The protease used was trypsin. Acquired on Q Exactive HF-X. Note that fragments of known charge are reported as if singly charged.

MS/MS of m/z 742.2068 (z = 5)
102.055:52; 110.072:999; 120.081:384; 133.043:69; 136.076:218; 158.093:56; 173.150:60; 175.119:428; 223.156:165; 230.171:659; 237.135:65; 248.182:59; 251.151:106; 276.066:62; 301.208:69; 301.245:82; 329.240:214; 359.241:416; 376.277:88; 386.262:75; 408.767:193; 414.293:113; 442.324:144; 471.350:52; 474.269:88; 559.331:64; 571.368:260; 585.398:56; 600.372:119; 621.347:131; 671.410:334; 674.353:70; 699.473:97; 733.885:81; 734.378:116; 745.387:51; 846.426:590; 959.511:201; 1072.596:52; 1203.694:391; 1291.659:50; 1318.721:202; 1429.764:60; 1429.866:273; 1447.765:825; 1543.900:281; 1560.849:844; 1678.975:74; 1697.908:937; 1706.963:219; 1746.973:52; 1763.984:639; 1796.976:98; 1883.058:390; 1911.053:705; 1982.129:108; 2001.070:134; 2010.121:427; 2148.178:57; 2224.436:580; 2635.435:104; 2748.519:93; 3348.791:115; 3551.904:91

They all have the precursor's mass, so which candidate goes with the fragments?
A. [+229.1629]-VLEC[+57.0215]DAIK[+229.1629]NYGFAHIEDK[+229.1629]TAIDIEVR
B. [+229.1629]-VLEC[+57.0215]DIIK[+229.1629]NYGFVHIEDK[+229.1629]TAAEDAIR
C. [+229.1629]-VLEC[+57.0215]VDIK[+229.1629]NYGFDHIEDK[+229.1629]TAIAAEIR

Selected: B, [+229.1629]-VLEC[+57.0215]DIIK[+229.1629]NYGFVHIEDK[+229.1629]TAAEDAIR.

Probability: 95%
Peak assignments: 102.055 = immonium E; 110.072 = immonium H; 120.081 = immonium F; 133.043 = immonium C(cam); 136.076 = immonium Y; 158.093 = y1-NH3; 175.119 = y1; 223.156 = HI-CO internal; 230.171 = cleaved tag; 237.135 = VH internal; 251.151 = HI internal; 276.066 = C[+57.0215]D internal; 301.245 = a1; 329.240 = b1; 359.241 = y3; 442.324 = b2; 471.350 = IK[+229.1629] internal; 474.269 = y4; 571.368 = b3; 585.398 = IK[+229.1629]N internal; 674.353 = y6; 745.387 = y7; 846.426 = b5; 959.511 = b6; 1072.596 = b7; 1203.694 = y9; 1318.721 = y10; 1429.764 = y11-H2O; 1429.866 = b8; 1447.765 = y11; 1543.900 = b9; 1560.849 = y12; 1678.975 = a10; 1697.908 = y13; 1706.963 = b10; 1763.984 = b11; 1796.976 = y14; 1883.058 = a12; 1911.053 = b12; 1982.129 = a13; 2001.070 = y16; 2010.121 = b13; 2635.435 = y19; 2748.519 = y20; 3348.791 = b23